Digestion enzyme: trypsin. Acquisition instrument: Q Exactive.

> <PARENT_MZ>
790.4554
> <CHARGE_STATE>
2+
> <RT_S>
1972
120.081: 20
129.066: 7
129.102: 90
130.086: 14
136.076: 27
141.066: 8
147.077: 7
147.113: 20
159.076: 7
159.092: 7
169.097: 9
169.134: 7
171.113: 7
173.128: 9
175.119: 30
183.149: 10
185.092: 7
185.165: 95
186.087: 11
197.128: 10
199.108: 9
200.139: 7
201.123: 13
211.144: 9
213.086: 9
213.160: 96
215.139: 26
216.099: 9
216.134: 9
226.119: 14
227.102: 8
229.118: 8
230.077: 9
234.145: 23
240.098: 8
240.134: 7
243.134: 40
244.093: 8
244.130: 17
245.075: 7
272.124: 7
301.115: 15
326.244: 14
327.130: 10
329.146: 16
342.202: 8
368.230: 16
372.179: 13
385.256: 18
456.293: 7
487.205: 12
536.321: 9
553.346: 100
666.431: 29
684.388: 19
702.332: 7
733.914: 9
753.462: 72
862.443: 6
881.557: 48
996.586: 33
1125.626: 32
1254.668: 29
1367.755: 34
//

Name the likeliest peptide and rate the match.
IVLEEDKSLPAPIR [very strong]

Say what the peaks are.
169.10 int(PA), 173.13 int(SL-28), 175.12 y1, 183.15 int(LP-28), 185.17 a2, 201.12 int(SL), 211.14 int(LP), 213.16 b2, 215.14 int(LE-28), 216.13 int(KS), 243.13 int(LE), 244.13 int(DK), 245.08 int(ED), 326.24 b3, 342.20 int(VLE), 368.23 y3-17, 372.18 int(LEE), 385.26 y3, 456.29 y4, 487.21 int(LEED), 536.32 y5-17, 553.35 y5, 666.43 y6, 733.91 y13^2, 753.46 y7, 881.56 y8, 996.59 y9, 1125.63 y10, 1254.67 y11, 1367.76 y12

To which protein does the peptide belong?
asparagine--tRNA ligase (AA0117_g4834, A0A177DCI2, Alternaria alternata), residues 114 to 127.

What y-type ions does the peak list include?
y1, y3, y4, y5, y6, y7, y8, y9, y10, y11, y12 and y13.